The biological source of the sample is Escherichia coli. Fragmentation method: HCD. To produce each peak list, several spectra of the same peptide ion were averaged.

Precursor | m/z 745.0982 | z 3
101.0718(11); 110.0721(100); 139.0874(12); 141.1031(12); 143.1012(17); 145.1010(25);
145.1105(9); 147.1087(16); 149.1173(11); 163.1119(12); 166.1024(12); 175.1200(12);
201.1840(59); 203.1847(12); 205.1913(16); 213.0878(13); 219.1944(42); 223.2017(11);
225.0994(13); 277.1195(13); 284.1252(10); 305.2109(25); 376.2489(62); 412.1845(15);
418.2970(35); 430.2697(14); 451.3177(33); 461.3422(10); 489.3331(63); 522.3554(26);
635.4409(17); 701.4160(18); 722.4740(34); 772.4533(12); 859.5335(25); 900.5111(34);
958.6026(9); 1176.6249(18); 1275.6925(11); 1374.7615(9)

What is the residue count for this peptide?
Residues: 15.

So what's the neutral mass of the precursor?
The value is 2232.273 Da, the product of (m/z − 1.00728) and 3.

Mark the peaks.
mz,ion
451.3177,y1
522.3554,y2
635.4409,y3
722.4740,y4
859.5335,y5
430.2697,y5++
958.6026,y6
376.2489,b1
489.3331,b2
701.4160,b4
772.4533,b5
900.5111,b6
1176.6249,b8
1275.6925,b9
1374.7615,b10
461.3422,a2
213.0878,internal-PD
225.0994,internal-HS
277.1195,internal-FE
284.1252,internal-PDA
412.1845,internal-PDAQ
101.0718,Q immonium
110.0721,H immonium
305.2109,whole tag

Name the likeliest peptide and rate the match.
(itraq8)-ALPDAQFEVVHSLAK(itraq8), probability 99%